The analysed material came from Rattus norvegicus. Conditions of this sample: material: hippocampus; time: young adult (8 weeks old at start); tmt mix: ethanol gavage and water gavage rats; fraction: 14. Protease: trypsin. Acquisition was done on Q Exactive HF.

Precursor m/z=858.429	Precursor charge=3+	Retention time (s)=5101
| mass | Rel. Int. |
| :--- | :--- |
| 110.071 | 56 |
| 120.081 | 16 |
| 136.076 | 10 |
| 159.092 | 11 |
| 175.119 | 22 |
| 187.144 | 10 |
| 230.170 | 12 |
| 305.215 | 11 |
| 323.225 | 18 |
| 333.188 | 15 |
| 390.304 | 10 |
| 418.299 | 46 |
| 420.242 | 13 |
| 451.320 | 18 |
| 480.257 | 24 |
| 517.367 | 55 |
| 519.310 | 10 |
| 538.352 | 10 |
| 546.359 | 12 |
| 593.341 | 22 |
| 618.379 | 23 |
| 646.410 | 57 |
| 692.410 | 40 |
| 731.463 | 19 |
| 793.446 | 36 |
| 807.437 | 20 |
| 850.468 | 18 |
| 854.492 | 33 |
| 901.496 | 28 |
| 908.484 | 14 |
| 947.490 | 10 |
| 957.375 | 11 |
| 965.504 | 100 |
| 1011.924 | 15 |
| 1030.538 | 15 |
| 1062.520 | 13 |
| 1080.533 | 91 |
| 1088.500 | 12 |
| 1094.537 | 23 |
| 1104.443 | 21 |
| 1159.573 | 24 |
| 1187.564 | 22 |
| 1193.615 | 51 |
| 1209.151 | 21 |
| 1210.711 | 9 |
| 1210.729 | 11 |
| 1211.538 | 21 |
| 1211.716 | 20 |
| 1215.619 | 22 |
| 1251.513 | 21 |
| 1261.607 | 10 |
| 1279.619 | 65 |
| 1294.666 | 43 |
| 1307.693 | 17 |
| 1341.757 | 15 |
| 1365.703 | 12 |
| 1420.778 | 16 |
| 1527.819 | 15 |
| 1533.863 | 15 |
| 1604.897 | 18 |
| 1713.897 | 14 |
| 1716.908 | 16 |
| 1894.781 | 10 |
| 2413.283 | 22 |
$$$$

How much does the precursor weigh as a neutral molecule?
With 1.00728 as the proton mass, (m/z − 1.00728) × 3 = 2572.265 Da.

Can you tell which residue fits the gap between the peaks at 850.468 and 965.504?
The spacing comes out at 115.036. That corresponds to aspartate (D), residue mass 115.027.

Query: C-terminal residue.
R (arginine).

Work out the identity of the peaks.
120.081,imm. F
175.119,y1
305.215,whole tag
333.188,y3
390.304,a1
418.299,b1
480.257,y4
517.367,b2
593.341,y5
646.410,b3
692.410,y6
793.446,b4
807.437,y7
850.468,b5
901.496,b6-CH4SO
908.484,y8
947.490,b6-H2O
965.504,b6
1030.538,b7-CH4SO
1062.520,y10-H2O
1080.533,y10
1094.537,b7
1193.615,y11
1215.619,b9-CH4SO
1261.607,b9-H2O
1279.619,b9
1294.666,y12
1365.703,y13

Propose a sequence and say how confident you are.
{"(+304.21)-IVEM(+15.99)GDENATLDGTDVLFTGR": "99%"}

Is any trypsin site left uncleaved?
No site was missed.

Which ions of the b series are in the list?
b1, b2, b3, b4, b5, b6, b7 and b9.